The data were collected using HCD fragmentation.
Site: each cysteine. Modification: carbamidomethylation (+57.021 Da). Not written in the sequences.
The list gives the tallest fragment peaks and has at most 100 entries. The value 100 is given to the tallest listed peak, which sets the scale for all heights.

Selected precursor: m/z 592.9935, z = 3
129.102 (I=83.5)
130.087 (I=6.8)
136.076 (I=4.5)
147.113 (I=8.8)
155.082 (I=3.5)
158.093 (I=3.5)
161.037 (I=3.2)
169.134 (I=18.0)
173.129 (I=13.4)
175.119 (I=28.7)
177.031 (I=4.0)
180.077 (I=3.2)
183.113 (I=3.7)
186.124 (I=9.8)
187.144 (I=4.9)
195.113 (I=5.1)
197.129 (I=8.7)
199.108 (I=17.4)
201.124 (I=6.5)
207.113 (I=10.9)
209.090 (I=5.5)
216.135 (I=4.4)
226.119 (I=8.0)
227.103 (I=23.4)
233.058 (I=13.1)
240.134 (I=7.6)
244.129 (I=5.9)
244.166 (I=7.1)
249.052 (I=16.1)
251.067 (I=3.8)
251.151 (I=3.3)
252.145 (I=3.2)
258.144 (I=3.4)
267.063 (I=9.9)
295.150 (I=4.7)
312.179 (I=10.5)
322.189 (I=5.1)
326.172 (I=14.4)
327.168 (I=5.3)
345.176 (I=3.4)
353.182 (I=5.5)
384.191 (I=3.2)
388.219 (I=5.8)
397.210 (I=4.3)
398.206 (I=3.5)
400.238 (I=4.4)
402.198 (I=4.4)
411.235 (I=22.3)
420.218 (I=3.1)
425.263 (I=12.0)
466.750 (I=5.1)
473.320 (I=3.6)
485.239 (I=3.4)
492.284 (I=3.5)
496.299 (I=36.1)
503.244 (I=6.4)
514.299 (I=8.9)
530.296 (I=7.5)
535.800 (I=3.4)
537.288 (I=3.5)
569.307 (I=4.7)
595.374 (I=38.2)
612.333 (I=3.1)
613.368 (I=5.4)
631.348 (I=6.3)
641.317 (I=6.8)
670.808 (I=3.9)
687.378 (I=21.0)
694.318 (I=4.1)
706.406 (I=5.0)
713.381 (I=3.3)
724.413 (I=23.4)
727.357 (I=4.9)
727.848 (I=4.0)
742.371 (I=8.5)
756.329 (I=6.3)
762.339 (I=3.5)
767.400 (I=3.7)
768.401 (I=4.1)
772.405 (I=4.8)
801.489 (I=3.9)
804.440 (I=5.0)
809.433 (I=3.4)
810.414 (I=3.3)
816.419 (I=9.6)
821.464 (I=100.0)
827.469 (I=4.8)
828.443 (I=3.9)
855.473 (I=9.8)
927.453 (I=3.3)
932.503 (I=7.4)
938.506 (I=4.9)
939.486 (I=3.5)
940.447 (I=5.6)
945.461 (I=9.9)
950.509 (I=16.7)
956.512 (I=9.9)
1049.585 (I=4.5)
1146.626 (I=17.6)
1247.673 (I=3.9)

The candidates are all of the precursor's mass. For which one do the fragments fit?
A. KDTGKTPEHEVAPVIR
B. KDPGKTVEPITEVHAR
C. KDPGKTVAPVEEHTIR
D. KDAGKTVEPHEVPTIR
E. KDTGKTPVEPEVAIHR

E = KDTGKTPVEPEVAIHR. Series b and y, matched ions: 9 for A, 4 for B, 3 for C, 2 for D and 19 for E.

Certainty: 99%
Fragment matches: 821.464: y7, 595.374: y5, 496.299: y4, 175.119: y1, 227.103: b2-NH3, 724.413: y6, 411.235: y7^2, 169.134: internal-PV-CO, 1146.626: y10, 199.108: internal-TP, 950.509: y8, 326.172: internal-PVE, 425.263: y3, 312.179: y2, 956.512: b9, 186.124: internal-GK, 816.419: y15-NH3^2, 197.129: internal-PV, 226.119: b2-H2O, 530.296: b5, 932.503: y8-H2O, 631.348: b6, 244.129: b2, 388.219: internal-TGKT, 327.168: b3-H2O, 466.750: y8-H2O^2, 322.189: internal-AIH, 804.440: y7-NH3, 706.406: y6-H2O, 938.506: b9-H2O, 827.469: b8, 295.150: y2-NH3, 1049.585: y9, 216.135: a2, 402.198: b4, 397.210: internal-PEVA, 1247.673: y11, 158.093: y1-NH3, 939.486: b9-NH3, 345.176: b3, 251.151: internal-IH, 384.191: b4-H2O